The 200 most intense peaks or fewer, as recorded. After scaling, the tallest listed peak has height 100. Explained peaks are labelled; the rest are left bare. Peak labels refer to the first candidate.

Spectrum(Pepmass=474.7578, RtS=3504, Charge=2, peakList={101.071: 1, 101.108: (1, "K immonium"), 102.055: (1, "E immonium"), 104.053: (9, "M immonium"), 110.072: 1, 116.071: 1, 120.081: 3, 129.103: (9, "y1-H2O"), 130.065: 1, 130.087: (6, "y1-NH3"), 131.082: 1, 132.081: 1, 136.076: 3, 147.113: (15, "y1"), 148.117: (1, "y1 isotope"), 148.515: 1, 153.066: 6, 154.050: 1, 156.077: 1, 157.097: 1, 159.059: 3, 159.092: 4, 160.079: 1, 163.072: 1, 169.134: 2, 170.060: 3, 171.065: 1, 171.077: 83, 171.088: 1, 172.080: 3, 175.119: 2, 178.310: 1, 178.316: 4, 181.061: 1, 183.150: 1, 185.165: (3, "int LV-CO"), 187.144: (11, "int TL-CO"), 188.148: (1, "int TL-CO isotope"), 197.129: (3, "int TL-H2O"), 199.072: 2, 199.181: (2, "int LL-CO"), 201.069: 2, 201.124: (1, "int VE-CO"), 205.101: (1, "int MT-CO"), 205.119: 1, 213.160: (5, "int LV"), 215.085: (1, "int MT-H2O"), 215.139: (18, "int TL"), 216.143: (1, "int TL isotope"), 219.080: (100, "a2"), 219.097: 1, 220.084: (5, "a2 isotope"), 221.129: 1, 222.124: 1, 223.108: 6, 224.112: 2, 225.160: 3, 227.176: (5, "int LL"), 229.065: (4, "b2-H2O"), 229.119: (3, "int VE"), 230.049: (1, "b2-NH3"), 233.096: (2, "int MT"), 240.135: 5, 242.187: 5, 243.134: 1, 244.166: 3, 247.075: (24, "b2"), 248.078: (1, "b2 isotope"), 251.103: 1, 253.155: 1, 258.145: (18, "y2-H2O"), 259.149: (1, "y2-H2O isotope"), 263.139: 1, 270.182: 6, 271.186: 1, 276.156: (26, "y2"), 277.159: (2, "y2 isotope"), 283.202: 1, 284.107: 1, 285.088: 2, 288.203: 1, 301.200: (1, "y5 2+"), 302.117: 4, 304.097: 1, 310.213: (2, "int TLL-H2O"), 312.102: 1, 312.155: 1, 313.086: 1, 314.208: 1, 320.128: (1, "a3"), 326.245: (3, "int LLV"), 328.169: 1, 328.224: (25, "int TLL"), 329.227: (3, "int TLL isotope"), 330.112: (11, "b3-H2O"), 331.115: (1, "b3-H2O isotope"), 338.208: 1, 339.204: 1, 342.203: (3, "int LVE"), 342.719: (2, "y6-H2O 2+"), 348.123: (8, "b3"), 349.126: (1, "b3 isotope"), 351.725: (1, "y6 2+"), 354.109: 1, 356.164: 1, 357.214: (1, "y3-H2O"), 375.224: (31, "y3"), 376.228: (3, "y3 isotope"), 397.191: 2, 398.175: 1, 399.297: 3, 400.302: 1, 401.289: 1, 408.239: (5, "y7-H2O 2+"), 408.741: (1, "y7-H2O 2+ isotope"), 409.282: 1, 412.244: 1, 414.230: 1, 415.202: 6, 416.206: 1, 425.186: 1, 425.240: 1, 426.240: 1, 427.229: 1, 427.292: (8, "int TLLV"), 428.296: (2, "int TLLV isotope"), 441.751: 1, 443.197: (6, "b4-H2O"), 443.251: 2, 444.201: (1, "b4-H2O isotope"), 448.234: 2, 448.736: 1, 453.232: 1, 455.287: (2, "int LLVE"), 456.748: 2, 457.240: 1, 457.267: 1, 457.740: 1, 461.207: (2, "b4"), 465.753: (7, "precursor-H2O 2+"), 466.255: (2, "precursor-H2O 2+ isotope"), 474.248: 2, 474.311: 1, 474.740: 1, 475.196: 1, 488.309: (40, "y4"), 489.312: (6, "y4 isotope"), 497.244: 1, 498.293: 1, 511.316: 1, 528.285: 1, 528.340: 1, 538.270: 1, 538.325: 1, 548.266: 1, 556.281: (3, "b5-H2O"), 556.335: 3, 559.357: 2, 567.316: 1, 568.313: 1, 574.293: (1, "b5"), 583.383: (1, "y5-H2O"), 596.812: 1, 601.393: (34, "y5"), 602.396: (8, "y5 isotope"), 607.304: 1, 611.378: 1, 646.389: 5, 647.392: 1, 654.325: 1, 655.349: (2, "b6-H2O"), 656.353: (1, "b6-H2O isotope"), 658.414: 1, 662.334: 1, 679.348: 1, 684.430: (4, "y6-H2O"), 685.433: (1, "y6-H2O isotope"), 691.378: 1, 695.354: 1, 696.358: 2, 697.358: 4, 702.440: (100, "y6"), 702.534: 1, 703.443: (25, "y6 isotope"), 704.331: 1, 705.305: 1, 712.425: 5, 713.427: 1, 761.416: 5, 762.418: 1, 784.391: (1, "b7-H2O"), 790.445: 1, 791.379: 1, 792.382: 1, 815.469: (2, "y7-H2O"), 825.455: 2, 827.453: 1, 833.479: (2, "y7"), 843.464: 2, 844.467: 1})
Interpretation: N[+0.9840]MTLLVEK, 99%
Elemental formula: C41H73N9O14S; Explained intensity: 69%; Bond coverage: 7 of 7; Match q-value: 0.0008; Protein: Olfactomedin-4 (OLFM4, Q6UX06); Location: 193-200; Organism: Homo sapiens

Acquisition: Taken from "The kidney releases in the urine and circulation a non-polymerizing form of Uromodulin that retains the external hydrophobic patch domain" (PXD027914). Biological source: Homo sapiens. Recorded for this sample: method: Orbitrap Fusion Lumos, trypsin digest, EThcD. Proteolytic enzyme: trypsin. Fragment ions were generated by HCD.